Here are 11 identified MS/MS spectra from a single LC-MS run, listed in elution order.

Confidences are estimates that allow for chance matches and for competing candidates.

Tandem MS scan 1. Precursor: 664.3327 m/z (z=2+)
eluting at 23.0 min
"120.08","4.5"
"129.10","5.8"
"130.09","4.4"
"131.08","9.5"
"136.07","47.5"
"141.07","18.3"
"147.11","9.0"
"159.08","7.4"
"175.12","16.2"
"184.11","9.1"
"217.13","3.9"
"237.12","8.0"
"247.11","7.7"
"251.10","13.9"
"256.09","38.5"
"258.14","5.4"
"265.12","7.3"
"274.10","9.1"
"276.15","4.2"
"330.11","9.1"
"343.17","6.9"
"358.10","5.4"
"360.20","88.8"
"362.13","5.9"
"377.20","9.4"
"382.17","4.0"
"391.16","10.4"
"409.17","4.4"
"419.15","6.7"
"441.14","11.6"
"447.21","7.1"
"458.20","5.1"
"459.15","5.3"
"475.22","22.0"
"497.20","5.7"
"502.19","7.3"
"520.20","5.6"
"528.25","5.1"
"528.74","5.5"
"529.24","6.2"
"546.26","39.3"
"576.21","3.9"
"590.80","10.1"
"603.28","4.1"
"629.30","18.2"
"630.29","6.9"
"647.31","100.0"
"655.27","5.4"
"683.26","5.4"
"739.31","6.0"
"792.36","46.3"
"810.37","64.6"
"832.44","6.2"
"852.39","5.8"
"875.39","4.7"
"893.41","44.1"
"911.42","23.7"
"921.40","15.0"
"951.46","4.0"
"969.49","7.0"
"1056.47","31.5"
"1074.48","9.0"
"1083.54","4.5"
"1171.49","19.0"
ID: FPNHNEIVTEK
Match confidence: 0.90
Bonds covered: 9 of 10
Identified fragments: {"y10^2": 590.80, "y3": 377.20, "y1": 147.11, "y8": 969.49, "y7": 832.44, "b6": 739.31, "b7": 852.39, "y1-H2O": 129.10, "y2-H2O": 258.14, "Imm-F": 120.08, "y9": 1083.54, "y1-NH3": 130.09, "y2": 276.15, "b8": 951.46, "a2": 217.13}

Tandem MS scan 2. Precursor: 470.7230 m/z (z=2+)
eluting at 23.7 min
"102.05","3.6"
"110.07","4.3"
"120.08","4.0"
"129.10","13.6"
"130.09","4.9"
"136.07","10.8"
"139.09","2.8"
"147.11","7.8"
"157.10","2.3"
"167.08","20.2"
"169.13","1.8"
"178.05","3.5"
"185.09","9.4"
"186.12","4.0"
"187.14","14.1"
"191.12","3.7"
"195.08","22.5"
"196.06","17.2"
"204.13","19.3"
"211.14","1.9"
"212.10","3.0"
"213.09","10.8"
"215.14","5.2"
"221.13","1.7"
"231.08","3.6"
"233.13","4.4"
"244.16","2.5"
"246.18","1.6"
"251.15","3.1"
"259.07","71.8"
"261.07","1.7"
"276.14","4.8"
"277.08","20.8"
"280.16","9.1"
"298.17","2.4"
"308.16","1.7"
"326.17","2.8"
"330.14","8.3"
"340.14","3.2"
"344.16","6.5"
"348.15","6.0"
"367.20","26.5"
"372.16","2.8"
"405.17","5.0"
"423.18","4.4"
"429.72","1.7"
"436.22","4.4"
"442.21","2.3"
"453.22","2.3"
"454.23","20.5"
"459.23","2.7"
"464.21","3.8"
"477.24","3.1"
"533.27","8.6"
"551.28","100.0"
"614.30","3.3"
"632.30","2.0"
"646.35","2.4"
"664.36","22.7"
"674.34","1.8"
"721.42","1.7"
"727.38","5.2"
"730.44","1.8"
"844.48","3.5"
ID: EM(+15.99)IPSYGK
Match confidence: 0.99
Bonds covered: 6 of 7
Identified fragments: {"y5": 551.28, "b2-H2O": 259.07, "y3": 367.20, "y6": 664.36, "b2": 277.08, "y4": 454.23, "int(PS-H2O)": 167.08, "y2": 204.13, "y1-H2O": 129.10, "b2-CH4SO": 213.09, "Imm-Y": 136.07, "int(PS)": 185.09, "int(IPS-H2O)": 280.16, "y5-H2O": 533.27, "int(PSY-H2O)": 330.14, "y1": 147.11, "int(PSY)": 348.15, "int(PSYG)": 405.17, "y1-NH3": 130.09, "y5^2": 276.14, "y4-H2O": 436.22, "y2-H2O": 186.12, "a1": 102.05, "b3-H2O": 372.16, "b3-CH4SO": 326.17, "int(IPS)": 298.17, "y6-H2O": 646.35, "int(PS-CO)": 157.10, "int(IP)": 211.14}

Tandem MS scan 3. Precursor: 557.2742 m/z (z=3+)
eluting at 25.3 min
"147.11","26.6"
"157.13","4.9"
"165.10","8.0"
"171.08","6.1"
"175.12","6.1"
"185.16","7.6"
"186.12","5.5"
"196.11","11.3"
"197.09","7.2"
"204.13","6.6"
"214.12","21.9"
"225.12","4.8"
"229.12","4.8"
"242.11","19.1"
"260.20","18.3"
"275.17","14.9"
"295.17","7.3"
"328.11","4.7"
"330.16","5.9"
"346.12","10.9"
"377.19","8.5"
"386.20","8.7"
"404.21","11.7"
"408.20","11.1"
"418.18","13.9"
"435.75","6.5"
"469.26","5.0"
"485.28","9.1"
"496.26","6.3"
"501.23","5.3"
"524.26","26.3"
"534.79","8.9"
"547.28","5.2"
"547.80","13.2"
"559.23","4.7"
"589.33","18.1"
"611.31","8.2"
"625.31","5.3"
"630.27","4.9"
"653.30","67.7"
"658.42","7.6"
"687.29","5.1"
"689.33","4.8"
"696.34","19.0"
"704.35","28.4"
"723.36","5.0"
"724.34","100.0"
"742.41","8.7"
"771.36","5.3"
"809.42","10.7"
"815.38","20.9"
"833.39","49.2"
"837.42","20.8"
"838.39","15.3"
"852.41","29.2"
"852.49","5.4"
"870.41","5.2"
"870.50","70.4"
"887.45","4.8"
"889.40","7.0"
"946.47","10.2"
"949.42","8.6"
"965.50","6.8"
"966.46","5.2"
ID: RGYFEAIEDGKEAGK
Match confidence: 0.99
Bonds covered: 11 of 14
Identified fragments: {"b6": 724.34, "b5": 653.30, "y8": 833.39, "y7": 704.35, "y1": 147.11, "b4": 524.26, "y8-H2O": 815.38, "b7": 837.42, "a6": 696.34, "y6": 589.33, "y3": 275.17, "y4": 404.21, "y8-H2O^2": 408.20, "a7": 809.42, "y9": 946.47, "y4-H2O": 386.20, "b3": 377.19, "y6^2": 295.17, "y2": 204.13, "a4": 496.26, "y2-H2O": 186.12, "a5": 625.31, "b8": 966.46, "b12-H2O^2": 689.33}

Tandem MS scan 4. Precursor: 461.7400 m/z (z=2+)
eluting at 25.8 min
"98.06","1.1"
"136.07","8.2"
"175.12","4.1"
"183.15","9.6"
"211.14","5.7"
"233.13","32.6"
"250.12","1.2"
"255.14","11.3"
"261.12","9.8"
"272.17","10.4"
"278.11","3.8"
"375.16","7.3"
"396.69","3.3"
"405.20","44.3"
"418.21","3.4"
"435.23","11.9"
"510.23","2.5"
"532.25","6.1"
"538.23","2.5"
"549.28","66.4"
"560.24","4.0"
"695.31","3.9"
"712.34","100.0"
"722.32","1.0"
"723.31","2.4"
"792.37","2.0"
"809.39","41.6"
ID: LPYNYPR
Match confidence: 0.99
Bonds covered: 6 of 6
Identified fragments: {"y5": 712.34, "y4": 549.28, "y6^2": 405.20, "y6": 809.39, "int(PY-CO)": 233.13, "y3": 435.23, "y2-NH3": 255.14, "y2": 272.17, "int(PY)": 261.12, "a2": 183.15, "Imm-Y": 136.07, "int(PYN)": 375.16, "y4-NH3": 532.25, "b2": 211.14, "y1": 175.12, "y5-NH3": 695.31, "int(YN)": 278.11, "y3-NH3": 418.21, "y6-NH3^2": 396.69, "int(PYNY)": 538.23, "y6-NH3": 792.37, "int(YN-CO)": 250.12}

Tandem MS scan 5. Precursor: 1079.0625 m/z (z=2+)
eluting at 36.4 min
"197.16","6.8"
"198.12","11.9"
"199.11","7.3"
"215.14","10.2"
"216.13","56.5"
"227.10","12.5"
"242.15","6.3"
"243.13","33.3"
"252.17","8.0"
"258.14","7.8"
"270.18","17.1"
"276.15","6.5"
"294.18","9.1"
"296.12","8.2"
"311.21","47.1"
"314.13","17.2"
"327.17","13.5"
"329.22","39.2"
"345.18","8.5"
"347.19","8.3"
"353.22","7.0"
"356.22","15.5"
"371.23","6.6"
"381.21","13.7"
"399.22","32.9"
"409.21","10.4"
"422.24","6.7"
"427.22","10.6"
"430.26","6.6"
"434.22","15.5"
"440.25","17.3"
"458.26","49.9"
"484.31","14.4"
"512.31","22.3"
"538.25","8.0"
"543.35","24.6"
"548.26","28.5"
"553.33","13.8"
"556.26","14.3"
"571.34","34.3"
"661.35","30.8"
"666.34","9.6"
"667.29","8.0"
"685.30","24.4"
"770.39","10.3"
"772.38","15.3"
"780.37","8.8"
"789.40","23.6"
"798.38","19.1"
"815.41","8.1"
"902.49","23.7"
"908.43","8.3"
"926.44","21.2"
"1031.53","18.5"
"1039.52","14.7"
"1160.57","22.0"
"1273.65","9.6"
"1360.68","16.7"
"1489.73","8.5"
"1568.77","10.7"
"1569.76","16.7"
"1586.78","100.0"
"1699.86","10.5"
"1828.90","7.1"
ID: SKIELPESIEELQLNSAEK
Match confidence: 0.99
Bonds covered: 16 of 18
Identified fragments: {"y14": 1586.78, "b2": 216.13, "b4": 458.26, "b3-H2O": 311.21, "b3": 329.22, "b5": 571.34, "int(IE)": 243.13, "y6": 661.35, "y5": 548.26, "a5": 543.35, "int(PESIEE)": 685.30, "y8": 902.49, "y7": 789.40, "y10": 1160.57, "y9": 1031.53, "b4-H2O": 440.25, "int(PES)": 314.13, "y12": 1360.68, "y14-NH3": 1569.76, "int(IEL)": 356.22, "y4": 434.22, "y7-NH3": 772.38, "int(KIEL)": 484.31, "int(PESIE)": 556.26, "b5-H2O": 553.33, "int(PE)": 227.10, "b2-H2O": 198.12, "y14-H2O": 1568.77, "int(LPES)": 427.22, "y15": 1699.86, "int(IE-CO)": 215.14, "y11": 1273.65, "y13": 1489.73, "y3": 347.19, "int(PES-H2O)": 296.12, "y2-H2O": 258.14, "b2-NH3": 199.11, "y16": 1828.90, "int(KIE-H2O)": 353.22, "int(KIE)": 371.23, "a4": 430.26, "y2": 276.15, "int(LQ)": 242.15}

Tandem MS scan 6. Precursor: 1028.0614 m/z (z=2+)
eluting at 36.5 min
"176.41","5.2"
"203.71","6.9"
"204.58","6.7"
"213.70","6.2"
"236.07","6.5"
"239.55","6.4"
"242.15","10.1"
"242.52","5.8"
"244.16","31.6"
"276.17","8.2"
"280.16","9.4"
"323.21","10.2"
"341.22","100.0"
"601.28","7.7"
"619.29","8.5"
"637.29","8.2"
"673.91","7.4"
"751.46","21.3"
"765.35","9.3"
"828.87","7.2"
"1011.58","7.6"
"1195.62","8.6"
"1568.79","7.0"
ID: MTFKEQIQQGIPSILPPK
Match confidence: 0.90
Bonds covered: 5 of 17
Identified fragments: {"y3": 341.22, "y2": 244.16, "y7": 751.46, "y3-H2O": 323.21, "int(QI)": 242.15, "b6": 765.35, "b5-H2O": 619.29, "int(FK)": 276.17, "b5": 637.29}

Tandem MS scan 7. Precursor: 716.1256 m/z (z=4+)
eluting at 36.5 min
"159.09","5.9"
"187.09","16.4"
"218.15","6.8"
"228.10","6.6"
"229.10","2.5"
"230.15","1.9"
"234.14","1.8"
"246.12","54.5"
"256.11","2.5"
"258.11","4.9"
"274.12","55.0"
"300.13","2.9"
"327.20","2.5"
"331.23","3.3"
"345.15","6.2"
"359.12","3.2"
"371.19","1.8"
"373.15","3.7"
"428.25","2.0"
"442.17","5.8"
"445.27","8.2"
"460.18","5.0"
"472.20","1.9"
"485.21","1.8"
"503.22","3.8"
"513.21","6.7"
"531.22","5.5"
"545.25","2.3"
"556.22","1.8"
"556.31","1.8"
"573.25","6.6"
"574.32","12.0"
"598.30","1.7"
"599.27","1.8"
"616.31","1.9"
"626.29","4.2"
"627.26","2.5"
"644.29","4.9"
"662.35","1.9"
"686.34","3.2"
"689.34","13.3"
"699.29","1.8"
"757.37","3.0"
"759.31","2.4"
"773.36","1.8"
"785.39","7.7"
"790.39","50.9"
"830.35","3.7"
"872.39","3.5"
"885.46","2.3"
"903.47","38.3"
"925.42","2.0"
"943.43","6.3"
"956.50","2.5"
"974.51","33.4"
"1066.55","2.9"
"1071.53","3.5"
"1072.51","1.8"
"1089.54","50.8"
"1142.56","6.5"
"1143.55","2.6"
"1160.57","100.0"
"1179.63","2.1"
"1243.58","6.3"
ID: AKEGYIVTFGIIPTKPETGYGYIESK
Match confidence: 0.90
Bonds covered: 7 of 25
Identified fragments: {"y14^2": 785.39, "y11": 1243.58, "y12^2": 686.34, "b10": 1066.55, "b11": 1179.63, "b6": 662.35, "y2": 234.14}

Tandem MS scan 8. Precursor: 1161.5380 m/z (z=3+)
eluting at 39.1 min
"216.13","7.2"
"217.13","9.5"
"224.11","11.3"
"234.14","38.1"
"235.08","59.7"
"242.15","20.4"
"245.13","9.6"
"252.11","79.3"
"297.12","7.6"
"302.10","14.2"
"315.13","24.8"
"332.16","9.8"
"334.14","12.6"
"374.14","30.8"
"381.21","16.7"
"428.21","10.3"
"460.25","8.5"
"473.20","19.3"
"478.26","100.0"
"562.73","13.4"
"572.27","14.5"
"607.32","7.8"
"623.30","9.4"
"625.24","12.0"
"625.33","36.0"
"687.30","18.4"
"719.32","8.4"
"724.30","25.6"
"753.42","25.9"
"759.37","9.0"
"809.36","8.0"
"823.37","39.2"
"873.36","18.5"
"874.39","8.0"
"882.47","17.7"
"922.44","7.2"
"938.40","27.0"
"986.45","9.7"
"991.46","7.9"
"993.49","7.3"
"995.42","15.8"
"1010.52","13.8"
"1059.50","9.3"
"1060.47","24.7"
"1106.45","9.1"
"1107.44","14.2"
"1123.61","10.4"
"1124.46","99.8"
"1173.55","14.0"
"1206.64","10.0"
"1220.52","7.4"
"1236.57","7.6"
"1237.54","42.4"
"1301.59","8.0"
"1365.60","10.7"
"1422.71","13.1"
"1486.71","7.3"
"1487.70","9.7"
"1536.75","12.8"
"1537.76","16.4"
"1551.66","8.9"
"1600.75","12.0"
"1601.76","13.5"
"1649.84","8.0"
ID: NHPEM(+15.99)VVDGEIQADFALNSEM(+15.99)LQEKFPFSK
Match confidence: 0.99
Bonds covered: 20 of 29
Identified fragments: {"y4": 478.26, "b10": 1124.46, "b2": 252.11, "b2-NH3": 235.08, "b11": 1237.54, "b7": 823.37, "y2": 234.14, "y5": 625.33, "int(PEM(+15.99))": 374.14, "b8": 938.40, "y6": 753.42, "b6": 724.30, "int(QAD)": 315.13, "b10-CH4SO": 1060.47, "int(IQ)": 242.15, "int(PEM(+15.99)V)": 473.20, "int(PEM(+15.99)VVD)": 687.30, "y7": 882.47, "y3": 381.21, "b9": 995.42, "int(PEM(+15.99)VV)": 572.27, "int(DGE)": 302.10, "b10-NH3": 1107.44, "b11-CH4SO": 1173.55, "y8": 1010.52, "y13+i": 1601.76, "b10^2": 562.73, "y12-CH4SO": 1422.71, "int(ADF)": 334.14, "y13": 1600.75, "b5": 625.24, "a2": 224.11, "b12": 1365.60, "y9": 1123.61, "int(GEIQ)": 428.21, "y10-CH4SO": 1206.64, "int(PFS)": 332.16, "int(FP)": 245.13, "int(FP-CO)": 217.13, "y18^2": 1059.50, "b10-H2O": 1106.45, "b7-CH4SO": 759.37, "b14": 1551.66, "y4-H2O": 460.25, "y14-CH4SO": 1649.84, "y5-H2O": 607.32, "b11-NH3": 1220.52, "y8-NH3": 993.49, "y12": 1486.71, "y2-H2O": 216.13}

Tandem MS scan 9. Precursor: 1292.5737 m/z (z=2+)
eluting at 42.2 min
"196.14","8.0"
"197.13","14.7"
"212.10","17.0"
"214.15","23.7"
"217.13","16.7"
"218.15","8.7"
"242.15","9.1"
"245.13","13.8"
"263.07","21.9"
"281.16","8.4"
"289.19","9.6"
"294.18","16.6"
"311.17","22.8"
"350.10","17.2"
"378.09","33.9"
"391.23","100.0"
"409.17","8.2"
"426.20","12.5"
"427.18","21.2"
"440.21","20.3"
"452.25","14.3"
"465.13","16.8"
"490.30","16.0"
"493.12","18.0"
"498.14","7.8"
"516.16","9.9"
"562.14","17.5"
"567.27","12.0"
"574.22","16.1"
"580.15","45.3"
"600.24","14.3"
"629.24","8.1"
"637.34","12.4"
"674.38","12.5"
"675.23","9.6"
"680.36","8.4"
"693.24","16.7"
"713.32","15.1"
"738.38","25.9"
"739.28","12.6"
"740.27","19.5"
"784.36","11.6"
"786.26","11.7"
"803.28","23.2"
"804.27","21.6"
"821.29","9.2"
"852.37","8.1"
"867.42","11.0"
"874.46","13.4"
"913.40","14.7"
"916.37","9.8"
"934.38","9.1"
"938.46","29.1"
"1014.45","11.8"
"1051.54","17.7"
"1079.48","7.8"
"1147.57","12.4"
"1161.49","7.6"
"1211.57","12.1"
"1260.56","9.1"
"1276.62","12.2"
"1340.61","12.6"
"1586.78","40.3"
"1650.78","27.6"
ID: QISDM(+15.99)DDLPNVEC(+57.02)IAETM(+15.99)VPFK
Match confidence: 0.99
Bonds covered: 13 of 21
Identified fragments: {"y3": 391.23, "y14-CH4SO": 1586.78, "int(DM(+15.99)D)": 378.09, "y8": 938.46, "y14": 1650.78, "y6": 738.38, "a2": 214.15, "b7-H2O": 803.28, "b3-H2O": 311.17, "int(DM(+15.99))": 263.07, "b7-NH3": 804.27, "b4-NH3": 427.18, "int(DLPN)": 440.21, "int(DM(+15.99)DD)": 493.12, "y9": 1051.54, "int(SDM(+15.99))": 350.10, "int(PN)": 212.10, "int(SDM(+15.99)D)": 465.13, "int(PF-CO)": 217.13, "y2": 294.18, "b5-NH3": 574.22, "y4": 490.30, "int(PNVEC(+57.02)I)": 713.32, "int(VP)": 197.13, "int(PNVEC(+57.02))": 600.24, "int(PF)": 245.13, "y8-CH4SO": 874.46, "y11": 1340.61, "b4-H2O": 426.20, "y6-CH4SO": 674.38, "y5": 637.34, "y10-CH4SO": 1147.57, "y11-CH4SO": 1276.62, "y10": 1211.57, "y7": 867.42, "b8-H2O": 916.37, "b7": 821.29, "b2": 242.15, "b8": 934.38}

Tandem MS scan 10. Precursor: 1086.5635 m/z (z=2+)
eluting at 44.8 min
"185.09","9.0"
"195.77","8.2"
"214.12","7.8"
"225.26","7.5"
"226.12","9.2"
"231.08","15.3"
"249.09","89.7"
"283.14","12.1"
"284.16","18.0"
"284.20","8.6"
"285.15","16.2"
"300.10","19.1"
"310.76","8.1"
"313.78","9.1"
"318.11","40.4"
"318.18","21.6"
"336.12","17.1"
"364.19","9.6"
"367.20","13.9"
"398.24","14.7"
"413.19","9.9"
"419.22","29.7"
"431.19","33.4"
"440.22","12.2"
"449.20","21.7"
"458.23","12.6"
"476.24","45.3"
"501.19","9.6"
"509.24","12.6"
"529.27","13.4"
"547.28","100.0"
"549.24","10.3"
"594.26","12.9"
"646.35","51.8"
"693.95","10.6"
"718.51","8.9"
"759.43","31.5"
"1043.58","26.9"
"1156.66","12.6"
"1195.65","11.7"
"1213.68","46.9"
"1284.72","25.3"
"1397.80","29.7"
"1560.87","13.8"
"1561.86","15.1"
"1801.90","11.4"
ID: M(+15.99)TSLYYLAGINGLLVAGTGNK
Match confidence: 0.99
Bonds covered: 15 of 20
Identified fragments: {"y6": 547.28, "b2": 249.09, "y7": 646.35, "y13": 1213.68, "y5": 476.24, "b3-H2O": 318.11, "b4-H2O": 431.19, "y8": 759.43, "y15": 1397.80, "y4": 419.22, "y11": 1043.58, "y14": 1284.72, "b4": 449.20, "y3": 318.18, "b3": 336.12, "int(GIN)": 285.15, "b2-H2O": 231.08, "b15-CH4SO": 1561.86, "int(INGL)": 398.24, "y16": 1560.87, "y6-H2O": 529.27, "b5-H2O": 594.26, "y5-H2O": 458.23, "y12": 1156.66, "int(LYY)": 440.22, "int(SLY)": 364.19, "b2-CH4SO": 185.09}

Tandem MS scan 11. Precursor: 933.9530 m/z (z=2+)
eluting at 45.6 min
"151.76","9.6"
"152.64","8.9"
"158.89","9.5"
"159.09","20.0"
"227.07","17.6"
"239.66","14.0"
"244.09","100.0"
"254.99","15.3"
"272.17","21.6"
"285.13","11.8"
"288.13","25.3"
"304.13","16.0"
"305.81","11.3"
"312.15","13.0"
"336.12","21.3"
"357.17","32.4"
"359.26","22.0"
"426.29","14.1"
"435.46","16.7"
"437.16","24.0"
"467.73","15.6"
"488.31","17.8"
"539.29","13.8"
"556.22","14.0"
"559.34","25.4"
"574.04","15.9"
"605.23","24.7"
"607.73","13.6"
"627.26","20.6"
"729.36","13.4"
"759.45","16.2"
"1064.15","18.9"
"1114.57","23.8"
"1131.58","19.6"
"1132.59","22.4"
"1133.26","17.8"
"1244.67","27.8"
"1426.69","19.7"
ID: DGYTWIQDESLAELVK
Match confidence: 0.99
Bonds covered: 8 of 15
Identified fragments: {"int(IQD)": 357.17, "y11": 1244.67, "y5": 559.34, "b5-H2O": 605.23, "b4": 437.16, "y10-NH3": 1114.57, "y10+i": 1132.59, "y3": 359.26, "b3": 336.12, "Imm-W": 159.09, "y10": 1131.58, "y4": 488.31, "y7": 759.45}

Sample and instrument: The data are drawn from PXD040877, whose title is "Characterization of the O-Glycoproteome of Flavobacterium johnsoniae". Sample species: Flavobacterium johnsoniae UW101. Peptides were produced with trypsin as the protease. MS used: Orbitrap Fusion Lumos.